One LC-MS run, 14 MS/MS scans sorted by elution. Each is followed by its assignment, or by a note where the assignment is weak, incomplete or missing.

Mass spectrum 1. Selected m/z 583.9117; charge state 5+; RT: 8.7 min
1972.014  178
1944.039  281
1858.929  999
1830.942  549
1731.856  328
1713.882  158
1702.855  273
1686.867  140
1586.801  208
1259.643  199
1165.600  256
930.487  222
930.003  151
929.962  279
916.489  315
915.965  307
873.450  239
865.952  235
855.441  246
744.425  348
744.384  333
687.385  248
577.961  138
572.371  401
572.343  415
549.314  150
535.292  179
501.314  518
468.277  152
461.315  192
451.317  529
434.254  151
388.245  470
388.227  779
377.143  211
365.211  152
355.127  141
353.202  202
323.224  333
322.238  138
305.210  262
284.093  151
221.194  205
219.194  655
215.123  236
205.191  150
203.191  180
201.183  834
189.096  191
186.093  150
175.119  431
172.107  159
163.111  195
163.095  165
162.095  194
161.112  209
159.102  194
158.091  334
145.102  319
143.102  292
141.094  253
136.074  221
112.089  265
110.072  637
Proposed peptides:
#1 [iTRAQ8plex]-RQEESEGRPTQAGQLAQGDAIGVGR selected as M+1 [85%]
Mods: an iTRAQ 8-plex tag on the N-terminus; Matched intensity: 33%; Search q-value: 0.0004
Peak labels: 158.091 -> y1-17, 175.119 -> y1, 305.210 -> intact tag, 388.227 -> y4, 461.315 -> b1, 501.314 -> y5, 572.343 -> y6, 687.385 -> y7, 855.441 -> y9-17, 865.952 -> b13^2, 916.489 -> b5-18, 929.962 -> b14^2, 1259.643 -> b8-17, 1830.942 -> a14, 1858.929 -> b14, 1972.014 -> b15

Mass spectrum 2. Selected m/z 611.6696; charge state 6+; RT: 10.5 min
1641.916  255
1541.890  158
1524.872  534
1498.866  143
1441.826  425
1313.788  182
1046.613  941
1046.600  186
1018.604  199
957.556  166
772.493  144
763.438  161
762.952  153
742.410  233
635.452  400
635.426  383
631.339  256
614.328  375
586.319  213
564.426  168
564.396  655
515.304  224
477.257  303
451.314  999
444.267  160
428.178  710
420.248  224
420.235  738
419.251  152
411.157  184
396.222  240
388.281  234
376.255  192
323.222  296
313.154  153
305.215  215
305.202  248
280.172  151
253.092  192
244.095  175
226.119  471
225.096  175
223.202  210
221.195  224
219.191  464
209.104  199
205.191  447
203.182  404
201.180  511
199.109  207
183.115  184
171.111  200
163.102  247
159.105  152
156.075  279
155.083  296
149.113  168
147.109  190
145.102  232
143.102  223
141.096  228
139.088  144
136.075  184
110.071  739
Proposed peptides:
#1 [iTRAQ8plex]-DGHK[iTRAQ8plex]PGLQTVPTNDPQVQDAAN[Deamidated]HAIK[iTRAQ8plex] [40%]
#2 [iTRAQ8plex]-DGHK[iTRAQ8plex]PGLQTVPTN[Deamidated]DPQVQDAANHAIK[iTRAQ8plex] [25%]
#3 [iTRAQ8plex]-DGHK[iTRAQ8plex]PGLQTVPTNDPQVQDAANHAIK[iTRAQ8plex] selected as M+1 [10%]
#4 [iTRAQ8plex]-DGHK[iTRAQ8plex]PGLQTVPTNDPQVQ[Deamidated]DAANHAIK[iTRAQ8plex] [5%]
Peak labels (best match): 110.071 -> Imm-H, 396.222 -> internal-PGLQ, 420.235 -> b1, 444.267 -> y5^2, 451.314 -> y1, 477.257 -> b2, 515.304 -> y7^2, 564.396 -> y2, 586.319 -> a3, 614.328 -> b3, 635.426 -> y3, 762.952 -> b9-18^2, 763.438 -> b9-17^2, 772.493 -> y4, 1046.613 -> b4, 1313.788 -> b7, 1441.826 -> b8, 1524.872 -> b9-18, 1641.916 -> b10

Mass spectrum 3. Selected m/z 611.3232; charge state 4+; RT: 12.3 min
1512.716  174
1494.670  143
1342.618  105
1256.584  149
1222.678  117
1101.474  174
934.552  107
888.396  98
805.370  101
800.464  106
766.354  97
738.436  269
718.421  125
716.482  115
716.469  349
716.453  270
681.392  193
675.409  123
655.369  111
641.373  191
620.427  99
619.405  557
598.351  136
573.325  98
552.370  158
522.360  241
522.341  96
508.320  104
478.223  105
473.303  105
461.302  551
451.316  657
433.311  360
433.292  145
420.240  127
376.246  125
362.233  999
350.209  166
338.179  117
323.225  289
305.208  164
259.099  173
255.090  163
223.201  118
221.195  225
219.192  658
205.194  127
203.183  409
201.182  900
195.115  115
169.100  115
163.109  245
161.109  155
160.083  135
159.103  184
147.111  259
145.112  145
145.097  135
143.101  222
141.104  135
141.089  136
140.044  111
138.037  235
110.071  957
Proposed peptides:
#1 [iTRAQ8plex]-GVHTFEEESTSPVPPAK[iTRAQ8plex], carrying a sodium ion in place of a proton (+21.982 Da) at an undetermined site [90%]
Peak labels: 110.071 -> Imm-H, 338.179 -> internal-VHT, 350.209 -> b4^2, 362.233 -> b1, 433.311 -> a2, 451.316 -> y1, 461.302 -> b2, 522.360 -> y2, 619.405 -> y3, 681.392 -> b4-18, 716.453 -> y4, 805.370 -> b12-18^2, 1342.618 -> b9

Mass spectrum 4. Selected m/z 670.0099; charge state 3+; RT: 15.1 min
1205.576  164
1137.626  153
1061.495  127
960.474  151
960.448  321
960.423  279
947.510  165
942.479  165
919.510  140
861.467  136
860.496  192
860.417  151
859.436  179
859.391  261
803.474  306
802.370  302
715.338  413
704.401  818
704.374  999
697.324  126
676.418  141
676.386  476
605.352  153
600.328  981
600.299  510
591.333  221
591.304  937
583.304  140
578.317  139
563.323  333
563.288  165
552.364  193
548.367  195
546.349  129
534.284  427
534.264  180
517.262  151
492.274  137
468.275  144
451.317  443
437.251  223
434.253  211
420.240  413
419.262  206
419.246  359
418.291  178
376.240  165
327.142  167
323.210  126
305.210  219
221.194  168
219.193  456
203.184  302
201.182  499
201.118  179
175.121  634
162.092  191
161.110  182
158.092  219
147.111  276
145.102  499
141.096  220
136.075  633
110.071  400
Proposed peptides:
#1 [iTRAQ8plex]-N[Deamidated]NGIVGSTTGSN[Deamidated]YYVR [65%]
#2 [iTRAQ8plex]-NN[Deamidated]GIVGSTTGSN[Deamidated]YYVR [30%]
Peak labels (best match): 136.075 -> Imm-Y, 158.092 -> y1-17, 175.121 -> y1, 420.240 -> b1, 437.251 -> y3, 517.262 -> b2-17, 534.284 -> b2, 591.304 -> b3, 704.401 -> b4, 715.338 -> y5, 802.370 -> y6, 859.391 -> y7, 919.510 -> a7, 947.510 -> b7, 960.448 -> y8, 1061.495 -> y9

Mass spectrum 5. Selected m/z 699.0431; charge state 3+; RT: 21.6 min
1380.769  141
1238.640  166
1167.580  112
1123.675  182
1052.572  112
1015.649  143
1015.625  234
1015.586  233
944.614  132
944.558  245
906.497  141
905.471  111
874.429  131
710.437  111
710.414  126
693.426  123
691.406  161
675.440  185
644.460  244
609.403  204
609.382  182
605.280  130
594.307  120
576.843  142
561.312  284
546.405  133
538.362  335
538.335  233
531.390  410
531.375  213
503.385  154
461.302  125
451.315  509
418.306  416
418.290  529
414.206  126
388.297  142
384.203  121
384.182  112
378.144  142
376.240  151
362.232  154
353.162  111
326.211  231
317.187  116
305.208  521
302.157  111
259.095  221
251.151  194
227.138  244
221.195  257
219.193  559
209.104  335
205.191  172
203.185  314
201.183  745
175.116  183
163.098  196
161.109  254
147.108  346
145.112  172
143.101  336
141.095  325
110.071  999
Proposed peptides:
#1 K[iTRAQ8plex]LEDDFDAFTASK[iTRAQ8plex] [80%]
Peak labels: 451.315 -> y1, 609.382 -> y3, 675.440 -> b3, 710.437 -> y4, 905.471 -> b5, 1052.572 -> b6, 1167.580 -> b7, 1238.640 -> b8

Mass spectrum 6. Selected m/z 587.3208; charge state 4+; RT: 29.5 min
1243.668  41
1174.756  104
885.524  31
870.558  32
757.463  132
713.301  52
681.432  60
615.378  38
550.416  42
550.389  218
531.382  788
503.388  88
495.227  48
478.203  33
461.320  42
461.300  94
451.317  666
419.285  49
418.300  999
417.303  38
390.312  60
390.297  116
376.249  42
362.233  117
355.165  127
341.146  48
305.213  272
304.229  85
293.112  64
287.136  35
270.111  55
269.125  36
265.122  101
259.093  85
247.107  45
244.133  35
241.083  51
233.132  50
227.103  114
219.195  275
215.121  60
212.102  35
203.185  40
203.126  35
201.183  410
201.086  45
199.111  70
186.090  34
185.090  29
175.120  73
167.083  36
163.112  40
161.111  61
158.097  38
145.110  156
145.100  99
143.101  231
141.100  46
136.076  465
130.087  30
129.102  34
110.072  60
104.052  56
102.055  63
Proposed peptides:
#1 [iTRAQ8plex]-LLPEQGTAEYEEMVK[iTRAQ8plex] selected as M+1 [99%]
Mods: an iTRAQ 8-plex tag on the N-terminus and an iTRAQ 8-plex tag on K15; Matched intensity: 58%; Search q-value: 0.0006
Peak labels: 102.055 -> Imm-E, 104.052 -> Imm-M, 136.076 -> Imm-Y, 201.086 -> internal-AE, 227.103 -> internal-PE, 241.083 -> internal-EE-18, 259.093 -> internal-EE, 269.125 -> internal-QGT-18, 287.136 -> internal-QGT, 293.112 -> internal-EY, 305.213 -> intact tag, 390.297 -> a1, 418.300 -> b1, 451.317 -> y1, 503.388 -> a2, 531.382 -> b2, 550.389 -> y2, 681.432 -> y3, 757.463 -> b4, 885.524 -> b5, 1243.668 -> b9

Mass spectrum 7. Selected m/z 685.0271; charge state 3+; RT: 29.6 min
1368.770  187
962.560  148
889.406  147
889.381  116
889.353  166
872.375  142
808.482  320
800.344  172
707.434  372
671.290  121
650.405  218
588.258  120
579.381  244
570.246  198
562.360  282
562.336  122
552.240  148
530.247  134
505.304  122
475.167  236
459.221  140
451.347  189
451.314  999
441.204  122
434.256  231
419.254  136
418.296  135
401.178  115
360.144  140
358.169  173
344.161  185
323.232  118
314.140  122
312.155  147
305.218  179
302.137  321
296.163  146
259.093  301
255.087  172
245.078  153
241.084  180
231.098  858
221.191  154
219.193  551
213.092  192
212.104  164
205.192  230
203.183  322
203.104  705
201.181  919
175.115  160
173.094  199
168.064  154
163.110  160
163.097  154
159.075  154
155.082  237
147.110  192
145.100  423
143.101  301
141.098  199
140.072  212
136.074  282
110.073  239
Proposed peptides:
#1 TEEDLTEAIATATGAQK[iTRAQ8plex] [99%]
Mods: an iTRAQ 8-plex tag on K17; Matched intensity: 36%; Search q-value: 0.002
Peak labels: 203.104 -> a2, 231.098 -> b2, 302.137 -> internal-TEA, 360.144 -> b3, 451.314 -> y1, 475.167 -> b4, 562.360 -> y2-17, 570.246 -> b5-18, 579.381 -> y2, 588.258 -> b5, 650.405 -> y3, 671.290 -> b6-18, 707.434 -> y4, 800.344 -> b7-18, 808.482 -> y5, 889.381 -> b8, 962.560 -> y7-18

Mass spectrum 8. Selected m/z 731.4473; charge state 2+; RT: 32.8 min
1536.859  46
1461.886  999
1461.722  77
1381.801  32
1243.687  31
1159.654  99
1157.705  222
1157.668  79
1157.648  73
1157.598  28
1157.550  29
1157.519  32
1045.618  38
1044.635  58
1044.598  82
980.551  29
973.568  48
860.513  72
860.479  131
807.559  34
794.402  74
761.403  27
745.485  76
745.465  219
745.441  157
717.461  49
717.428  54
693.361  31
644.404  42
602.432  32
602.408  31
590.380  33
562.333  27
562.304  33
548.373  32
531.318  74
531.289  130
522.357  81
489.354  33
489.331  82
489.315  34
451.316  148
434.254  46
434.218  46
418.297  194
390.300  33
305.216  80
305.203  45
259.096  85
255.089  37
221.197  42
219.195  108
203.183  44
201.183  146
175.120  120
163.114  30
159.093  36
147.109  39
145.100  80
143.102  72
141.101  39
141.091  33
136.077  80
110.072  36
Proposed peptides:
#1 [iTRAQ8plex]-LAIN[Deamidated]TIGSLVR [95%]
Mods: an iTRAQ 8-plex tag on the N-terminus and deamidation on N4; Matched intensity: 40%; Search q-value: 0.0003
Peak labels: 175.120 -> y1, 390.300 -> a1, 418.297 -> b1, 489.331 -> b2, 531.318 -> y5, 602.408 -> b3, 644.404 -> y6, 717.428 -> b4, 745.465 -> y7, 860.479 -> y8, 973.568 -> y9, 1044.598 -> y10, 1461.886 -> prec

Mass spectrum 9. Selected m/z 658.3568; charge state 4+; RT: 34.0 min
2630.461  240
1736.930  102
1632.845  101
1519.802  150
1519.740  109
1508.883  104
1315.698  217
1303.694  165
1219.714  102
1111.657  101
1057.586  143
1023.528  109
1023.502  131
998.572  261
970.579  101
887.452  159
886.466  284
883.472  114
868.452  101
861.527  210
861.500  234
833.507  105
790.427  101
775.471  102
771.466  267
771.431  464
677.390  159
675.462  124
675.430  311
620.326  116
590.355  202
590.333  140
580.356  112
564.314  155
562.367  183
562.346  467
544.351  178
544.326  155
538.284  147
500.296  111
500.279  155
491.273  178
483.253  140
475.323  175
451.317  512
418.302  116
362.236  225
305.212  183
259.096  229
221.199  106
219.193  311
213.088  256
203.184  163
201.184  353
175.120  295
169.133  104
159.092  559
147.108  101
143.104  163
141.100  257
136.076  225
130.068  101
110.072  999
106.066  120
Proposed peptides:
#1 [iTRAQ8plex]-GLSIWHLGLNPDHN[Deamidated]GTLPVER [99%]
Mods: an iTRAQ 8-plex tag on the N-terminus and deamidation on N14; Matched intensity: 43%; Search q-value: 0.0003
Peak labels: 110.072 -> Imm-H, 159.092 -> Imm-W, 175.120 -> y1, 305.212 -> intact tag, 362.236 -> b1, 475.323 -> b2, 483.253 -> y4-17, 500.279 -> y4, 562.346 -> b3, 675.430 -> b4, 771.431 -> y7, 861.500 -> b5, 868.452 -> y8-18, 886.466 -> y8, 970.579 -> a6, 998.572 -> b6, 1023.528 -> y9, 1111.657 -> b7, 1315.698 -> prec^2, 1519.740 -> y14, 1632.845 -> y15

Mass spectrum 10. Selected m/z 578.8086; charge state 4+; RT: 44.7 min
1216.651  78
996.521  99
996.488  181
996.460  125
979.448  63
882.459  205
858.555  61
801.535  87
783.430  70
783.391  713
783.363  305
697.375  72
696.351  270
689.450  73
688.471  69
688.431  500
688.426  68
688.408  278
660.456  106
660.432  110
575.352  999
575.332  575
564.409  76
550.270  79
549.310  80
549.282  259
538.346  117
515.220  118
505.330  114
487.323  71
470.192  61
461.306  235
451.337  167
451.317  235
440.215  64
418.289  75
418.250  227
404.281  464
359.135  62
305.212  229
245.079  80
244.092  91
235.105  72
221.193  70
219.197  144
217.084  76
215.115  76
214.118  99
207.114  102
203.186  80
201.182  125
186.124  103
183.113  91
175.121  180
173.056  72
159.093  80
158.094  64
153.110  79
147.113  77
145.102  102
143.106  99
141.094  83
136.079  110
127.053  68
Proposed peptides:
#1 [iTRAQ8plex]-VGNILGDENVNVSFMSVGR selected as M+1 [98%]
Mods: an iTRAQ 8-plex tag on the N-terminus; Matched intensity: 51%; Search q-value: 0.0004
Peak labels: 158.094 -> y1-17, 173.056 -> internal-GD, 175.121 -> y1, 186.124 -> internal-NV-28, 214.118 -> internal-NV, 215.115 -> y2-17, 217.084 -> internal-DE-28, 244.092 -> internal-EN, 245.079 -> internal-DE, 305.212 -> intact tag, 404.281 -> b1, 461.306 -> b2, 549.282 -> y5, 575.352 -> b3, 660.432 -> a4, 688.431 -> b4, 696.351 -> y6, 783.391 -> y7, 882.459 -> y8, 979.448 -> y9-17, 996.488 -> y9, 1216.651 -> b9

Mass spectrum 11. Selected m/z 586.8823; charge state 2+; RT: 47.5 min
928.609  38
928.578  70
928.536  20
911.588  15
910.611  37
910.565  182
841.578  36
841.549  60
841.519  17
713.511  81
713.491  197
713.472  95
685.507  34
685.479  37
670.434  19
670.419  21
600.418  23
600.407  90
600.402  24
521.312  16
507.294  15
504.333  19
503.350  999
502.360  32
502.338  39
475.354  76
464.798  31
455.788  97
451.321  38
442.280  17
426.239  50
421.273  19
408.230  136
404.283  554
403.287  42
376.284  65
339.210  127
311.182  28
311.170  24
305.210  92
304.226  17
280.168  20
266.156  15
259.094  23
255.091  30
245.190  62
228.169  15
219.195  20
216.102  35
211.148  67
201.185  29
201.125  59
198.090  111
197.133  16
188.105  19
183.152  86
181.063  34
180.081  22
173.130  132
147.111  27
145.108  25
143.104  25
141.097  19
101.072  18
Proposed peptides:
#1 [iTRAQ8plex]-VVPIQSLL [98%]
Mods: an iTRAQ 8-plex tag on the N-terminus; Matched intensity: 57%; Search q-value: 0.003
Peak labels: 101.072 -> Imm-Q, 173.130 -> internal-SL-28, 201.125 -> internal-SL, 245.190 -> y2, 376.284 -> a1, 404.283 -> b1, 426.239 -> internal-PIQS, 475.354 -> a2, 503.350 -> b2, 600.402 -> b3, 670.419 -> y6, 713.491 -> b4, 841.549 -> b5, 910.565 -> b6-18, 928.578 -> b6

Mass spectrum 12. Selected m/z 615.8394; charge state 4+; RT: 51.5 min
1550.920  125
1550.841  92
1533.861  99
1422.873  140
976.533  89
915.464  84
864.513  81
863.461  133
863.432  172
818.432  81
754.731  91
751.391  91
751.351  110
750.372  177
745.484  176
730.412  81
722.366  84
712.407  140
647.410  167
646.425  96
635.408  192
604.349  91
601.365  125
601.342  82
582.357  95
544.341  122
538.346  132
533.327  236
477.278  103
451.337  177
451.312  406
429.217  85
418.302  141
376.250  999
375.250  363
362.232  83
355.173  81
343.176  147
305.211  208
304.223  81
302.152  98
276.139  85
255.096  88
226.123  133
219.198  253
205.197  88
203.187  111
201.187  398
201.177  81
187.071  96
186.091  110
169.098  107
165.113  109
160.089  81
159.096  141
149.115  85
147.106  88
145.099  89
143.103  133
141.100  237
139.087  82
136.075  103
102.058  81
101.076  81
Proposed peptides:
#1 [iTRAQ8plex]-GN[Deamidated]GSEIIALSMAFTQPSK[iTRAQ8plex] [75%]
Peak labels: 305.211 -> intact tag, 362.232 -> b1, 451.312 -> y1, 538.346 -> y2, 635.408 -> y3, 722.366 -> a5, 750.372 -> b5, 863.432 -> b6, 864.513 -> y5, 976.533 -> b7

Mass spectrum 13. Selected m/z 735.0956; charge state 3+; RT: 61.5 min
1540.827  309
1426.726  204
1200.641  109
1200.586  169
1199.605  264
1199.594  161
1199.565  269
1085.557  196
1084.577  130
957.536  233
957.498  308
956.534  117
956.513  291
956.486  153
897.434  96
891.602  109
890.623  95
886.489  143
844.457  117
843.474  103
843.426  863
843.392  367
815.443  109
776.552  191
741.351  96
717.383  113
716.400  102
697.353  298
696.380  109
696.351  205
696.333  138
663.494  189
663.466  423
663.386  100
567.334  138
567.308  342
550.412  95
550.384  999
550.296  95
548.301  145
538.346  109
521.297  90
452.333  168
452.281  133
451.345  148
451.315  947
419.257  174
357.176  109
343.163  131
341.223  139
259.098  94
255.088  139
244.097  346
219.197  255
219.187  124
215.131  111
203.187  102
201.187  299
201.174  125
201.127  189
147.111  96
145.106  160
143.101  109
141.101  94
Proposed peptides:
#1 [iTRAQ8plex]-FDEFIQDLNLLVK[iTRAQ8plex] selected as M+1 [98%]
Mods: an iTRAQ 8-plex tag on the N-terminus and an iTRAQ 8-plex tag on K13; Matched intensity: 41%; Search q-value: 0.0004
Peak labels: 343.163 -> internal-DLN, 357.176 -> internal-IQD, 451.315 -> y1, 452.281 -> b1, 550.384 -> y2, 567.308 -> b2, 663.466 -> y3, 696.351 -> b3, 697.353 -> b3 isotope, 776.552 -> y4, 843.426 -> b4, 956.513 -> b5, 1084.577 -> b6, 1199.594 -> b7, 1426.726 -> b9

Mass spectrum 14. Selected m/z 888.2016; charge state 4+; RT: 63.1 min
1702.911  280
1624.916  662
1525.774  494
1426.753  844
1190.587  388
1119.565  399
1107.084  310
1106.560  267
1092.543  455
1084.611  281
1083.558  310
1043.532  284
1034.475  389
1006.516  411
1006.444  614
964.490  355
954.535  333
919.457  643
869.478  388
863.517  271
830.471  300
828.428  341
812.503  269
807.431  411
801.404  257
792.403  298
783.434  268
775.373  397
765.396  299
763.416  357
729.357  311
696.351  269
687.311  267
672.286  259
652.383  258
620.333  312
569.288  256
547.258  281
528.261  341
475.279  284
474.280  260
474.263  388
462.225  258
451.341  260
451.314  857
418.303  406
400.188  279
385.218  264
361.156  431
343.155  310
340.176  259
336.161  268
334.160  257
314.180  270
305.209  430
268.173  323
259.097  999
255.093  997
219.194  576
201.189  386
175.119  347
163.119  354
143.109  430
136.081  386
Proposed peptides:
#1 [iTRAQ8plex]-LTGHSHFVQDVVLSSDGQFALSGSWDGELR selected as M+1 [90%]
Mods: an iTRAQ 8-plex tag on the N-terminus; Matched intensity: 20%; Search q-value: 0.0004
Peak labels: 175.119 -> y1, 418.303 -> b1, 474.263 -> y4, 763.416 -> b11^2, 775.373 -> y6, 869.478 -> b13^2, 1006.444 -> y9, 1106.560 -> b18^2, 1119.565 -> y10, 1190.587 -> y11, 1426.753 -> b10

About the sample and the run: In terms of species, the sample is from Arachis hypogaea. Sample details: run type: fraction series; material: shell; extract: high-pH reversed-phase peptide fraction; itraq channels: mixed treatment conditions. The proteins were cleaved with trypsin. Measurements were performed with TripleTOF 5600 as the instrument.